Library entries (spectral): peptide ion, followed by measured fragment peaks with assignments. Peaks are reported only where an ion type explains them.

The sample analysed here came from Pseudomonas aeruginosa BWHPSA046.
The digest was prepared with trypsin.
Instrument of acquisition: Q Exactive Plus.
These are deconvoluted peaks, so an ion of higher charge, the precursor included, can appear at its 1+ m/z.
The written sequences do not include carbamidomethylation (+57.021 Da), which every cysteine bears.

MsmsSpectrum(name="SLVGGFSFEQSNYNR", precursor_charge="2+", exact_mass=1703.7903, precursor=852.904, peaks=[(120.0810, 31, "Imm-F"), (136.0756, 18, "Imm-Y"), (173.1286, 68, "a2"), (175.1188, 27, "y1"), (183.1128, 19, "b2-H2O"), (201.1234, 68, "b2"), (235.1081, 9, "internal FS"), (300.1953, 10, "b3"), (653.2991, 23, "y5"), (781.3635, 51, "y6"), (910.4069, 22, "y7"), (1057.4728, 33, "y8"), (1144.4979, 92, "y9"), (1291.5844, 15, "y10"), (1348.5946, 33, "y11"), (1388.5677, 9, "y12-NH3"), (1405.6090, 100, "y12"), (1504.6880, 16, "y13")])
Probability correct: 0.99

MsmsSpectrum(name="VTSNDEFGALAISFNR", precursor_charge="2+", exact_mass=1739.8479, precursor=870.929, peaks=[(120.0811, 36, "Imm-F"), (173.1287, 25, "a2"), (175.1194, 23, "y1"), (183.1138, 19, "b2-H2O"), (201.1238, 26, "b2"), (523.2631, 58, "y4"), (636.3448, 16, "y5"), (707.3954, 78, "y6"), (820.4679, 28, "y7"), (948.5228, 100, "y9"), (1095.5913, 92, "y10"), (1224.6182, 20, "y11")])
Probability correct: 0.99